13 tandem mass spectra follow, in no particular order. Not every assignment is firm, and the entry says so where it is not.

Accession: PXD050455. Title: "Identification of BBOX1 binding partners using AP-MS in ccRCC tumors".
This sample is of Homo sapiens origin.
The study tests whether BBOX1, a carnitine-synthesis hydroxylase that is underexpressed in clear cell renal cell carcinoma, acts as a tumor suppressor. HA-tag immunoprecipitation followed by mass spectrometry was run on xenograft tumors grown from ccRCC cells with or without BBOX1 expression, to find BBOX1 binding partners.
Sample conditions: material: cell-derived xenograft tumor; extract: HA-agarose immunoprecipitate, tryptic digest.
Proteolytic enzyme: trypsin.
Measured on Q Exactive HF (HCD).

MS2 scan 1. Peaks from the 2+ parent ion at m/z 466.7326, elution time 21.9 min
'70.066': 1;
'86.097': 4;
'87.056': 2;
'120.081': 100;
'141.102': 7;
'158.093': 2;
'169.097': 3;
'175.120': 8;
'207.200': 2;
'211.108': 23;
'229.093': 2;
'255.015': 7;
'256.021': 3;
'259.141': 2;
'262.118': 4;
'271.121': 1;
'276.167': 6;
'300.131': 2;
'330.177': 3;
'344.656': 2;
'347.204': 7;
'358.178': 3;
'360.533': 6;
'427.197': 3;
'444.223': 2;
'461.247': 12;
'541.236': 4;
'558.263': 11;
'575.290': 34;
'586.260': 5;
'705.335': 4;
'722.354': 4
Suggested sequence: IN[Ammonia-loss]FNNATR (confidence 0.75)
Peak assignments: 86.097: immonium L/I; 87.056: immonium N; 120.081: immonium F; 158.093: y1-NH3; 175.120: y1; 211.108: b2; 229.093: int(NN); 259.141: y2-NH3; 262.118: int(FN); 276.167: y2; 300.131: int(NNA); 347.204: y3; 358.178: b3; 444.223: y4-NH3; 461.247: y4; 558.263: y5-NH3; 575.290: y5; 586.260: b5; 705.335: y6-NH3; 722.354: y6

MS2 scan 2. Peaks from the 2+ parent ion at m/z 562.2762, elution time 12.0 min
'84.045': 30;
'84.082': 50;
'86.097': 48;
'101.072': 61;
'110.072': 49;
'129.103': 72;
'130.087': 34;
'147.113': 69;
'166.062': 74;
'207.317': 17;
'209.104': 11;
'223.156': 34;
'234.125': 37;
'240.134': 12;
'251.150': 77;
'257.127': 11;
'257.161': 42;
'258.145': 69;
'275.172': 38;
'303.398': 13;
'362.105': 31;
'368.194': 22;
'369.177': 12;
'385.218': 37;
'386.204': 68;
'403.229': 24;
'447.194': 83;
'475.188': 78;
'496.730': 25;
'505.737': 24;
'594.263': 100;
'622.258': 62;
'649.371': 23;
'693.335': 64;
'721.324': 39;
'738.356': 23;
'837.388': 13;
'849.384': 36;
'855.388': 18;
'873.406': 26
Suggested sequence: IHAEFVQQK with an aluminium ion in place of three protons (+23.958 Da); the site is not settled (confidence 0.90)
Taxon: Homo sapiens
Peak assignments: 84.045: immonium Q-NH3; 84.082: immonium K-NH3; 86.097: immonium L/I; 101.072: immonium Q; 110.072: immonium H; 129.103: y1-H2O; 130.087: y1-NH3; 147.113: y1; 209.104: int(HA); 223.156: a2; 251.150: b2; 257.127: int(QQ); 257.161: y2-H2O; 258.145: y2-NH3; 275.172: y2; 362.105: int(HAE[Cation:Al]); 385.218: y3-H2O; 386.204: y3-NH3; 403.229: y3; 447.194: a4; 475.188: b4; 496.730: y8-H2O^2+; 505.737: y8^2+; 594.263: a5; 622.258: b5; 649.371: y5; 693.335: a6; 721.324: b6; 849.384: b7; 855.388: y7-H2O; 873.406: y7

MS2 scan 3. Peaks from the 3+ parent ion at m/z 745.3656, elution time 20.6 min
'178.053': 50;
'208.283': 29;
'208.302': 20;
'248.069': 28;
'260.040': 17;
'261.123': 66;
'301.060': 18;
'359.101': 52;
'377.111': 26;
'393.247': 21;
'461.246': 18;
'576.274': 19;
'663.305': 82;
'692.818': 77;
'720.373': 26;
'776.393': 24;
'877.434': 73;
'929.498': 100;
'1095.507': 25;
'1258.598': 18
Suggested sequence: C[Carbamidomethyl]SEPPVVKTEMVTISDASQR (confidence 0.90)
Modifications: carbamidomethylation on C1
Explained intensity: 59%
Taxon: Homo sapiens
Peak assignments: 248.069: b2; 359.101: b3-H2O; 377.111: b3; 393.247: int(PPVV); 461.246: y4; 576.274: y5; 663.305: y6; 776.393: y7; 877.434: y8; 929.498: y17^2+; 1258.598: b11

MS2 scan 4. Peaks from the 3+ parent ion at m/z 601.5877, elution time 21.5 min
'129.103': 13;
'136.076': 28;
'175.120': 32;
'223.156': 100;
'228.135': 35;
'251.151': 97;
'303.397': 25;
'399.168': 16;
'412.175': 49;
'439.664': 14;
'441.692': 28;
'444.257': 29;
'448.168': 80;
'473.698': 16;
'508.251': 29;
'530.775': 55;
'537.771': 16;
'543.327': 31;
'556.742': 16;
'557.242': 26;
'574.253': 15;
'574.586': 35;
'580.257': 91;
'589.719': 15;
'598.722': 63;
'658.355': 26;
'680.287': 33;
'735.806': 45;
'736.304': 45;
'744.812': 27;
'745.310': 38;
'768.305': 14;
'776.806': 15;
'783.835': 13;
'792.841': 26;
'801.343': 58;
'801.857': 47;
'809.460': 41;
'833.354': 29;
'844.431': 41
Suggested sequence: HLEGAYADWDVVM[Oxidation]SR plus a calcium ion in place of two protons (+37.947 Da), site not determined (confidence 0.25)
Peak assignments: 136.076: immonium Y; 175.120: y1; 223.156: a2; 251.151: b2; 441.692: y7-CH4SO^2+; 444.257: y4-CH4SO; 473.698: y7^2+; 508.251: b5; 543.327: y5-CH4SO; 580.257: precursor-CH4SO^3+; 589.719: b10-H2O^2+; 598.722: b10^2+; 744.812: y13-CH4SO^2+; 745.310: y13-CH4SO^2+ isotope; 768.305: y13-NH3^2+; 776.806: y13^2+; 833.354: y14^2+

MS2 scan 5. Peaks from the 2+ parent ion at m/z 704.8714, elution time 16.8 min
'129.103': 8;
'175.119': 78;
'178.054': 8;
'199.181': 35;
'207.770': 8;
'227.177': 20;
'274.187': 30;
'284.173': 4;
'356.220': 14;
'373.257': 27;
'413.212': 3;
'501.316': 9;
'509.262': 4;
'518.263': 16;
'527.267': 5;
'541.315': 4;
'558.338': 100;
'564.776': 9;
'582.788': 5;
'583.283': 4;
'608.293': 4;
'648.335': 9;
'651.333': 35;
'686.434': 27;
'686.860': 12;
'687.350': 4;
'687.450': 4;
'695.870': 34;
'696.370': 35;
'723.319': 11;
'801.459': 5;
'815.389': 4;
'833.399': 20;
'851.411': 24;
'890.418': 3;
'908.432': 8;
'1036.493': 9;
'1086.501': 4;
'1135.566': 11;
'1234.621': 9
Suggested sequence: IIELDDKGQVVR with an aluminium ion in place of three protons (+23.958 Da) (unlocalised) (confidence 0.90)
Taxon: Homo sapiens
Peak assignments: 175.119: y1; 199.181: a2; 227.177: b2; 274.187: y2; 356.220: b3; 373.257: y3; 501.316: y4; 518.263: y9-H2O^2+; 527.267: y9^2+; 541.315: y5-NH3; 558.338: y5; 582.788: y10-H2O^2+; 583.283: y10-NH3^2+; 608.293: b5; 648.335: y11^2+; 686.434: y6; 695.870: precursor-H2O^2+; 696.370: precursor-NH3^2+; 723.319: b6; 801.459: y7; 833.399: b7-H2O; 851.411: b7; 890.418: b8-H2O; 908.432: b8; 1036.493: b9; 1135.566: b10; 1234.621: b11

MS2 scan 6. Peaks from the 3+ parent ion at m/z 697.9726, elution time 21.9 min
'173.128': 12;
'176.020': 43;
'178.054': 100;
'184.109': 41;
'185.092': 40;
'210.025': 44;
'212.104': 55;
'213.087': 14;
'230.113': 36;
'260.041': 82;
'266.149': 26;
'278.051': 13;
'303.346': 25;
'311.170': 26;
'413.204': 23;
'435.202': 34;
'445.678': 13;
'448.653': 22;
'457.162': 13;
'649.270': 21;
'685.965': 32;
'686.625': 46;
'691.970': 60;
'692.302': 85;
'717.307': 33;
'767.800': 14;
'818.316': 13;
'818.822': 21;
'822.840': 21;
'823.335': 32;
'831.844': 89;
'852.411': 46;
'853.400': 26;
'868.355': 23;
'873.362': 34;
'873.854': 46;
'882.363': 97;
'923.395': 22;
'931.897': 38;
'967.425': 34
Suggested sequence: QTVTGGDSEIVDGFNVC[Carbamidomethyl]QK and a potassium ion in place of a proton (+37.956 Da), position not fixed by the fragments (confidence 0.40)
Peak assignments: 212.104: b2-H2O; 213.087: b2-NH3; 230.113: b2; 311.170: b3-H2O; 413.204: b4-NH3; 435.202: y3; 691.970: precursor-H2O^3+; 692.302: precursor-NH3^3+; 717.307: y12^2+; 822.840: y15-H2O^2+; 823.335: y15-NH3^2+; 831.844: y15^2+; 852.411: y7; 873.362: y16-H2O^2+; 873.854: y16-NH3^2+; 882.363: y16^2+; 923.395: y17-NH3^2+; 931.897: y17^2+; 967.425: y8

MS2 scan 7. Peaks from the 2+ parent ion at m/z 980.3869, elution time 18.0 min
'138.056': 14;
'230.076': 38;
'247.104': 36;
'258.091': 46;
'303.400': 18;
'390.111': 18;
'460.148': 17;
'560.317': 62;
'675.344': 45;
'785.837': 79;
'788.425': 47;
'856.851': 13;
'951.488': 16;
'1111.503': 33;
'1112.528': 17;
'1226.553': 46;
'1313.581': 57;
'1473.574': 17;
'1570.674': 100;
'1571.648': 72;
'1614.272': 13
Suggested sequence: DNC[Carbamidomethyl]PC[Carbamidomethyl]SDC[Carbamidomethyl]YLDSAK[Formyl]AR (confidence 0.70); else DNC[Carbamidomethyl]PC[Carbamidomethyl]SDC[Carbamidomethyl]YLDS[Formyl]AKAR (confidence 0.20)
Taxon: Homo sapiens
Peak assignments under the best match: 230.076: b2; 258.091: int(C[Carbamidomethyl]P); 390.111: b3; 460.148: int(PC[Carbamidomethyl]SD); 560.317: y5; 675.344: y6; 785.837: y13^2+; 788.425: y7; 856.851: y14-H2O^2+; 951.488: y8; 1111.503: y9; 1226.553: y10; 1313.581: y11; 1570.674: y13

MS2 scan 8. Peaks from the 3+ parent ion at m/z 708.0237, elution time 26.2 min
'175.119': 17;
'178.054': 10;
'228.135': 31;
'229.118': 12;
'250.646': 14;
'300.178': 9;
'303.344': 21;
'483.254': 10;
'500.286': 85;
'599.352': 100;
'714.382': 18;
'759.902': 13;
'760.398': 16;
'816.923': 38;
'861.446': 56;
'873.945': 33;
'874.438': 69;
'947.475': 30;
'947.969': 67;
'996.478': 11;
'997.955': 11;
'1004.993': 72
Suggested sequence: INFN[Deamidated]NATRDTIFDVPVER (confidence 0.85); else IN[Deamidated]FNNATRDTIFDVPVER (confidence 0.10)
Modifications: deamidation on N4
Explained intensity: 86%
Taxon: Homo sapiens
Peak assignments under the best match: 175.119: y1; 228.135: b2; 229.118: int(VE); 250.646: y4^2+; 300.178: y5^2+; 483.254: y4-NH3; 500.286: y4; 599.352: y5; 714.382: y6; 759.902: y13^2+; 760.398: y13^2+ isotope; 816.923: y14^2+; 861.446: y7; 874.438: y15^2+; 947.969: y16^2+; 996.478: y17-NH3^2+; 1004.993: y17^2+

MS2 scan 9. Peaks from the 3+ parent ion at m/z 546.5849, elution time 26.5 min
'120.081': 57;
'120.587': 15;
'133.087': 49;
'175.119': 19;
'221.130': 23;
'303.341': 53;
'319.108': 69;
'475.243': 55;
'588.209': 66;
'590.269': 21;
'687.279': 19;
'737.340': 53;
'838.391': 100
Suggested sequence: [Carbamidomethyl]-M[Oxidation]NPGDVITFDNWR (confidence 0.70)
Peak assignments: 120.081: immonium F; 175.119: y1; 319.108: b2; 475.243: y3; 588.209: b5; 590.269: y4; 687.279: b6; 737.340: y5; 838.391: y6

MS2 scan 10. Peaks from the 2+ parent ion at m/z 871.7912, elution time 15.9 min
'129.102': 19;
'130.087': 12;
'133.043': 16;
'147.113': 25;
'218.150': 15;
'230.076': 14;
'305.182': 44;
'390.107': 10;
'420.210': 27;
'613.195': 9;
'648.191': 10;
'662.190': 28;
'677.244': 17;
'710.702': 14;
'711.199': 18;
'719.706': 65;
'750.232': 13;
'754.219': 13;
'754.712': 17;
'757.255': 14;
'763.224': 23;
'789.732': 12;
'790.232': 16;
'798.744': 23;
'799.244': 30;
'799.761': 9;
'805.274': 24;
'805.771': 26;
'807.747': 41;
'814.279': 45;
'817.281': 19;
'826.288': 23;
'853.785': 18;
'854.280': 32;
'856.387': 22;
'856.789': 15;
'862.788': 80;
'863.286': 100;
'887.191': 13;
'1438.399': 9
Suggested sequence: DNC[Carbamidomethyl]PC[Carbamidomethyl]SDC[Carbamidomethyl]YLDSAK with a calcium ion in place of two protons (+37.947 Da) (unlocalised) (confidence 0.90)
Taxon: Homo sapiens
Peak assignments: 129.102: y1-H2O; 130.087: y1-NH3; 133.043: immonium C(cam); 147.113: y1; 218.150: y2; 230.076: b2; 305.182: y3; 390.107: b3; 420.210: y4; 677.244: y11^2+; 757.255: y12^2+; 805.274: y13-H2O^2+; 805.771: y13-NH3^2+; 814.279: y13^2+; 856.387: y7; 862.788: precursor-H2O^2+; 863.286: precursor-NH3^2+; 887.191: b7; 1438.399: b11

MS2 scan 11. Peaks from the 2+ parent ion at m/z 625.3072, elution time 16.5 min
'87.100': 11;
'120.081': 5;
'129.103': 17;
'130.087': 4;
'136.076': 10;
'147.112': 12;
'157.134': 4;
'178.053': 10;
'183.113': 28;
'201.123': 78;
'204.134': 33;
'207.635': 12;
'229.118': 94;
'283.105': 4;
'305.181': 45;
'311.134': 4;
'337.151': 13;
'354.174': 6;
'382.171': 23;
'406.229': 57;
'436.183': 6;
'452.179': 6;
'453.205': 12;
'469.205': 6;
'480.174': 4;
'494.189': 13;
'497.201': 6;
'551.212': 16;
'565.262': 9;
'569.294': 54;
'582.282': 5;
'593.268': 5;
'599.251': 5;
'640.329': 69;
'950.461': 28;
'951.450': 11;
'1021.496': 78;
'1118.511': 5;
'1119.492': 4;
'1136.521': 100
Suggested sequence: IDAN[Ammonia-loss]NVAYTTGK (confidence 0.35); else IDANN[Ammonia-loss]VAYTTGK (confidence 0.35)
Peak assignments under the best match: 129.103: y1-H2O; 130.087: y1-NH3; 136.076: immonium Y; 147.112: y1; 201.123: a2; 204.134: y2; 229.118: b2; 283.105: int(AN[Ammonia-loss]N); 305.181: y3; 311.134: int(N[Ammonia-loss]NV); 382.171: int(AN[Ammonia-loss]NV); 406.229: y4; 494.189: b5-NH3; 569.294: y5; 640.329: y6; 950.461: y9; 1021.496: y10; 1118.511: y11-H2O; 1119.492: y11-NH3; 1136.521: y11

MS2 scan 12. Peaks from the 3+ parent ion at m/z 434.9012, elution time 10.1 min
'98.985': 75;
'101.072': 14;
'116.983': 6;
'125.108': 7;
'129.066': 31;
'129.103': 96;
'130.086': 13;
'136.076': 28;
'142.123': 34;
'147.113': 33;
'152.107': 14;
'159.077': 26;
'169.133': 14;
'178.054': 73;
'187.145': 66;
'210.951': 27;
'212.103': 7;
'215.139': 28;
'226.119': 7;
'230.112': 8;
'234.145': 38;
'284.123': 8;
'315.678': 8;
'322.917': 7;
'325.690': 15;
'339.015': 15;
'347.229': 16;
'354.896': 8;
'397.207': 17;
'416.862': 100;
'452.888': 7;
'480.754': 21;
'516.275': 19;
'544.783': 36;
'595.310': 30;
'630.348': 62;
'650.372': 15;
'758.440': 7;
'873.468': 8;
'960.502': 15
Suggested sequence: LTGASDKPGE[Methyl]VSK (confidence 0.65)
Peak assignments: 129.103: y1-H2O; 130.086: y1-NH3; 147.113: y1; 187.145: a2; 212.103: int(TGA-H2O); 215.139: b2; 230.112: int(TGA); 234.145: y2; 315.678: y6^2+; 397.207: y12^3+; 480.754: y9^2+; 516.275: y10^2+; 544.783: y11^2+; 595.310: y12^2+; 630.348: y6; 758.440: y7; 873.468: y8; 960.502: y9

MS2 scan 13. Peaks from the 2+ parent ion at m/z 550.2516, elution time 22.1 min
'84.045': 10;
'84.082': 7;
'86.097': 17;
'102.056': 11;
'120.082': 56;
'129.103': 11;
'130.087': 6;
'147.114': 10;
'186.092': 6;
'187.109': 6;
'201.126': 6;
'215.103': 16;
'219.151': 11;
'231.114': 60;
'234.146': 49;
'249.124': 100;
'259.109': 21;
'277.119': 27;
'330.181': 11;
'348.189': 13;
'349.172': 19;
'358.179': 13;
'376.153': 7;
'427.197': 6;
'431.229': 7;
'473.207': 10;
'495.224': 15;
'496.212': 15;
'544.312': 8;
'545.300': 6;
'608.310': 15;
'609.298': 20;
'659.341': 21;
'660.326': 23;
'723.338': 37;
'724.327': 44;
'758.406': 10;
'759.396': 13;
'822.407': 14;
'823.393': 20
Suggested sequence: EFVDLM[Oxidation]N[Deamidated]SK (confidence 0.98)
Modifications: oxidation on M6 and deamidation on N7
Explained intensity: 70%
Taxon: Homo sapiens
Peak assignments: 84.045: immonium E-H2O; 84.082: immonium K-NH3; 86.097: immonium L/I; 102.056: a1; 120.082: immonium F; 129.103: y1-H2O; 130.087: y1-NH3; 147.114: y1; 187.109: int(VD-CO); 215.103: int(VD); 234.146: y2; 249.124: a2; 259.109: b2-H2O; 277.119: b2; 348.189: a3; 349.172: y3; 358.179: b3-H2O; 473.207: b4-H2O; 496.212: y4; 545.300: y5-CH4SO; 609.298: y5; 660.326: y6-CH4SO; 724.327: y6; 759.396: y7-CH4SO; 823.393: y7